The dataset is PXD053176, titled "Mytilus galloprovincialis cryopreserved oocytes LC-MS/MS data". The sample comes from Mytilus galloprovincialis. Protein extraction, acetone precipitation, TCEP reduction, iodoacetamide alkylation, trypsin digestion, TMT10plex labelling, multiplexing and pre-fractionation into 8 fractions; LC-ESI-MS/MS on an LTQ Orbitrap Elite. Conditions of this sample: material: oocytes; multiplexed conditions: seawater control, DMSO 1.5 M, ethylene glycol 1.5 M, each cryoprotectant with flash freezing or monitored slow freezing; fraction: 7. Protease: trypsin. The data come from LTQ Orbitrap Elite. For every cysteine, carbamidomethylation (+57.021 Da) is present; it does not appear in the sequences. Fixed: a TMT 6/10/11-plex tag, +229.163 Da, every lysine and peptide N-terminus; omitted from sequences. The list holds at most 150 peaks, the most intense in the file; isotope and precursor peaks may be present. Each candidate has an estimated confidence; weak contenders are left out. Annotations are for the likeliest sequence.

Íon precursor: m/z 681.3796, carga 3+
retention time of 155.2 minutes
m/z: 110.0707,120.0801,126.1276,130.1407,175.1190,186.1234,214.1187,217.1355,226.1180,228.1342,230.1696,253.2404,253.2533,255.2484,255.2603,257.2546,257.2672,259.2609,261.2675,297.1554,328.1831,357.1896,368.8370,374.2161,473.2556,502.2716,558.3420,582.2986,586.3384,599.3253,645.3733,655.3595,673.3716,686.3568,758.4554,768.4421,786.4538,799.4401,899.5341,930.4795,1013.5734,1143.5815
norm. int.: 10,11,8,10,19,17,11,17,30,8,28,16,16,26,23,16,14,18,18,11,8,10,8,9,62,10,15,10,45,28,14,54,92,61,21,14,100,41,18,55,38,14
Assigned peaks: y1 +R at 175.1190, y3 +AQ at 374.2161, y4 +Q at 502.2716, y5 +P at 599.3253, y6 +S at 686.3568, y7 +I at 799.4401, y8 +M at 930.4795, y10 +NV at 1143.5815, b2 +DQ at 473.2556, b3 +I at 586.3384, b4 +S at 673.3716, b5 +L at 786.4538, b6 +I at 899.5341, b7 +N at 1013.5734, y3-NH3 at 357.1896, y5-NH3 at 582.2986, b4-H2O at 655.3595, b5-H2O at 768.4421, a3 at 558.3420, a4 at 645.3733, a5 at 758.4554, int(NV-CO) at 186.1234, int(NV) at 214.1187, int(PQ) at 226.1180, int(IN) at 228.1342, int(PQA) at 297.1554, whole tag at 230.1696, reporter at 126.1276, reporter at 130.1407
Matches:
1. DQISLINVMISPQAQR 0.99
Modifications: only the fixed ones; Bond coverage: 13 of 15; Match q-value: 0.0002; Residues whose order the peaks leave open: D1-Q2, A14-Q15